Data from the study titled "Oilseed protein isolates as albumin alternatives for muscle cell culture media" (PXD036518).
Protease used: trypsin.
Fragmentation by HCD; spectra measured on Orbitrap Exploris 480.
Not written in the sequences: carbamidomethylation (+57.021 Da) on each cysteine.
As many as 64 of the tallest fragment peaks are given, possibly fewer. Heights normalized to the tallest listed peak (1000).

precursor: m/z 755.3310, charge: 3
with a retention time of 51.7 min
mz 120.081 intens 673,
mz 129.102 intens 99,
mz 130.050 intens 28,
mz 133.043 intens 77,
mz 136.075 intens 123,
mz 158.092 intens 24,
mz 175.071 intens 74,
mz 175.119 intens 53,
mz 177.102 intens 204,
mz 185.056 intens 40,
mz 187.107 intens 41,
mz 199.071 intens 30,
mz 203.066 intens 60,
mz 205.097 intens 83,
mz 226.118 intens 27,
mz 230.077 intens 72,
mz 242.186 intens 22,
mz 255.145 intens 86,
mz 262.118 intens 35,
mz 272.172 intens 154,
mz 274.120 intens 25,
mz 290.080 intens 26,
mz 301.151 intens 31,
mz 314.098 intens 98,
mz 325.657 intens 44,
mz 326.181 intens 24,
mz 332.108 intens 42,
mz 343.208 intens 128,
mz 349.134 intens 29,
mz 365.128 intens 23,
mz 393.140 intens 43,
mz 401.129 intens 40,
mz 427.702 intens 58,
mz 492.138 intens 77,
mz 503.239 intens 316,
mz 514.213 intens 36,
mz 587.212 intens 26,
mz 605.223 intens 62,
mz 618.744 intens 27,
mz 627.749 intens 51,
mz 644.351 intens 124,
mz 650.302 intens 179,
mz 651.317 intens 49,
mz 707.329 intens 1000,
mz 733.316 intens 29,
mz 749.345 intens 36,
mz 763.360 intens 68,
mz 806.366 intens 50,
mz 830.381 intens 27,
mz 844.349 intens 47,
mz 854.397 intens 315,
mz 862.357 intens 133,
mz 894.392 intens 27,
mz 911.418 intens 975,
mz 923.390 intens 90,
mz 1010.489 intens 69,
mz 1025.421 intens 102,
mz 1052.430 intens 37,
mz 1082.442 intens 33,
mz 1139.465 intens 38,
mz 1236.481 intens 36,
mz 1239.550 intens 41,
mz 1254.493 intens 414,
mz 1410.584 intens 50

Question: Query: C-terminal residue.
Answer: R = arginine.

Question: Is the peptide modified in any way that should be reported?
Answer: No reportable modification.

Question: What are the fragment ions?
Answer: 175.12: y1; 272.17: y2; 343.21: y3; 503.24: y4; 650.30: y5; 325.66: y5++; 707.33: y6; 854.40: y7; 427.70: y7++; 911.42: y8; 1010.49: y9; 1239.55: y12; 830.38: y15++; 203.07: b2; 332.11: b3; 492.14: b4; 605.22: b5; 733.32: b6; 862.36: b7; 1025.42: b8; 1082.44: b9; 1139.47: b10; 1254.49: b11; 627.75: b11++; 1410.58: b13; 158.09: y1-NH3; 255.15: y2-NH3; 326.18: y3-NH3; 894.39: y8-NH3; 185.06: b2-H2O; 314.10: b3-H2O; 587.21: b5-H2O; 844.35: b7-H2O; 1236.48: b11-H2O; 618.74: b11-H2O++; 175.07: a2; 177.10: int. GF-CO; 205.10: int. GF; 230.08: int. GGD; 242.19: int. LK; 262.12: int. GFG; 274.12: int. CL; 290.08: int. EC; 365.13: int. GFC; 393.14: int. YGGD; 120.08: F immonium; 133.04: C(cam) immonium; 136.08: Y immonium

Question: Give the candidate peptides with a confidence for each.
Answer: DSECLKEYGGDVGFGFCAPR
Match confidence: 99%

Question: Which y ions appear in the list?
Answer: y1, y2, y3, y4, y5, y6, y7, y8, y9, y12 and y15.